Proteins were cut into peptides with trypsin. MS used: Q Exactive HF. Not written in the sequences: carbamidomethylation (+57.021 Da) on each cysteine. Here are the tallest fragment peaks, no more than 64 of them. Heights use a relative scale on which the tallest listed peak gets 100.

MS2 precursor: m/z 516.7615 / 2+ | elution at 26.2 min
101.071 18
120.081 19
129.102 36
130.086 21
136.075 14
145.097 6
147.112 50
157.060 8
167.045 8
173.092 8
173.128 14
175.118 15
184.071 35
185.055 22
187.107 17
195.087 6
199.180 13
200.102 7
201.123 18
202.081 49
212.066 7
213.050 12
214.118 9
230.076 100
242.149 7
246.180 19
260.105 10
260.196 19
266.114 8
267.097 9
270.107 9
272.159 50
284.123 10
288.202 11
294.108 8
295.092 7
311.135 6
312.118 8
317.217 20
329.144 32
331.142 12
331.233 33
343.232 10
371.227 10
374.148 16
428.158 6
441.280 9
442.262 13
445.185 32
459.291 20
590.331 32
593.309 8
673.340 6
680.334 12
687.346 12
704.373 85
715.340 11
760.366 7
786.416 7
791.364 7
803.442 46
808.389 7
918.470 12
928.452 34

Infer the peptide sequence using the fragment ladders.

The precursor, m/z 516.7615 with charge state 2+, has neutral mass 1031.508 Da.

Starting from water plus a proton (19.018), the y series reads from the C-terminus:
y1 147.112: +128.094 = K
y2 260.196: +113.084 = L/I
y3 331.233: +71.037 = A
y4 459.291: +128.058 = Q
y5 590.331: +131.040 = M
y6 704.373: +114.042 = N
y7 803.442: +99.069 = V
y8 918.470: +115.028 = D
Going from the last y ion to the whole peptide (MH+): 114.05 = N

Reading from the N-terminal end, the b series starts at a proton (1.007):
b2 230.076: +229.069 = a gap (could be D + N, in either order)
b3 329.144: +99.068 = V

The match is the peptide NDVNMQALK. Its calculated mass is 1031.507 Da. Caveat: nothing in these steps tells L from I.

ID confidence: 99%
Identified fragments: {"y1": 147.112, "y2": 260.196, "y3": 331.233, "y4": 459.291, "y5": 590.331, "y6": 704.373, "y7": 803.442, "y8": 918.470, "b2": 230.076, "b3": 329.144, "y1-H2O": 129.102, "y1-NH3": 130.086, "y4-H2O": 441.280, "y4-NH3": 442.262, "y6-NH3": 687.346, "y7-NH3": 786.416, "b2-H2O": 212.066, "b2-NH3": 213.050, "b3-H2O": 311.135, "b3-NH3": 312.118, "a2": 202.081, "QA internal": 200.102, "VN internal": 214.118, "MQ internal": 260.105, "MQA internal": 331.142, "NMQ internal": 374.148, "NMQA internal": 445.185, "imm Q": 101.071}